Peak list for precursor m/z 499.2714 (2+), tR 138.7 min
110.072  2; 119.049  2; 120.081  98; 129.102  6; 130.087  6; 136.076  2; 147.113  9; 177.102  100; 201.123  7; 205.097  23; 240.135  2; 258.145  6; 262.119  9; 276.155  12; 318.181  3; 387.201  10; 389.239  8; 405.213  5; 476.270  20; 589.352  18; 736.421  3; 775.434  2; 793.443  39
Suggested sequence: GFGFLSLEK (99%)
Mods: none
Bond coverage: 7 of 8
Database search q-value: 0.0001
Neutral mass: 996.528 Da
Marked peaks: imm F (120.081), y1-H2O (129.102), y1-NH3 (130.087), y1 (147.113), a2 (177.102), internal LS (201.123), b2 (205.097), y2-H2O (258.145), b3 (262.119), y2 (276.155), internal GFL (318.181), y3 (389.239), internal GFLS (405.213), y4 (476.270), y5 (589.352), y6 (736.421), y7-H2O (775.434), y7 (793.443)

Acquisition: Digestion: trypsin. Note that the instrument was Q Exactive.